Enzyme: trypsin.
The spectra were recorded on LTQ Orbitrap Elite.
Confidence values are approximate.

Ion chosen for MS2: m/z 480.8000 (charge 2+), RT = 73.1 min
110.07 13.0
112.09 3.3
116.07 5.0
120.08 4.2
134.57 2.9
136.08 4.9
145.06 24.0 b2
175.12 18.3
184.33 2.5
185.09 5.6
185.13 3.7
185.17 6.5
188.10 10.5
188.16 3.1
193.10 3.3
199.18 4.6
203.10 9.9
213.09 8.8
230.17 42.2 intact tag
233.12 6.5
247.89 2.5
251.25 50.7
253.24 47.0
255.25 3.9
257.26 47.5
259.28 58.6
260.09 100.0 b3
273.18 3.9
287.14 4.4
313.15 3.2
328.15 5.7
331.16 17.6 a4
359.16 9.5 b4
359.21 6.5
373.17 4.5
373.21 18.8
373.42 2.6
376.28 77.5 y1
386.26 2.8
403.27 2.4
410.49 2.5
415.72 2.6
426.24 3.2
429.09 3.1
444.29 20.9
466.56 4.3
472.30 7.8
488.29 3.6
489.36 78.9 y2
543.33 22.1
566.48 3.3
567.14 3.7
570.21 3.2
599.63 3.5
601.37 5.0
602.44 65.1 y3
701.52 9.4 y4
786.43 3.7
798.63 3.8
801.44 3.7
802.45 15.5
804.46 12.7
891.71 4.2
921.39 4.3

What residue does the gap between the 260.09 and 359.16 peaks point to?
With a residue mass of 99.07, valine (V) matches the gap of 99.07.

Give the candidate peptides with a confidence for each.
1. SGDVLIK[+229.1629]: probable, 95%

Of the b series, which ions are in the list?
b2, b3 and b4.